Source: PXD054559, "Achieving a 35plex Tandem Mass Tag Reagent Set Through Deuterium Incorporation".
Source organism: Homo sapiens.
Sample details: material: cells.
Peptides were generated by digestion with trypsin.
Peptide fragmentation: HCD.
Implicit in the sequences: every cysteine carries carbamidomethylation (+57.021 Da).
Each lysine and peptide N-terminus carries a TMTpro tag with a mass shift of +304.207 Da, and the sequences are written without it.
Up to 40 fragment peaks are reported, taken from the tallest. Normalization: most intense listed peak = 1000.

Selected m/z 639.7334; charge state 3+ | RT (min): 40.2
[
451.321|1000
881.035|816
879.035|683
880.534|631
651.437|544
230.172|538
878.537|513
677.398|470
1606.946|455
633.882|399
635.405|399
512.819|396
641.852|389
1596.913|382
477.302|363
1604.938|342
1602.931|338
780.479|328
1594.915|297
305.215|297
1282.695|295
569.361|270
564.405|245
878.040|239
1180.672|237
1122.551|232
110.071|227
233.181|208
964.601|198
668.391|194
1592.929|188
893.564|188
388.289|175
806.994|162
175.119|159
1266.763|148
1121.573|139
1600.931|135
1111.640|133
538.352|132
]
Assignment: KSEALESIK (high)
PTMs: only the fixed ones
Molecular formula: C67[13C]21H152N14[15N]6O25
Theoretical neutral mass: 1916.1764 Da
Mass error: +1.0 ppm
Share of listed intensity explained: 39%
Measured neutral mass: 1916.178 Da
Explained peaks:
305.215  whole tag
451.321  y1
477.302  b3^2
512.819  b4^2
564.405  y2
569.361  b5^2
633.882  b6^2
651.437  y3
668.391  b7-18^2
677.398  b7^2
780.479  y4
893.564  y5
964.601  y6
1180.672  y8
1266.763  b6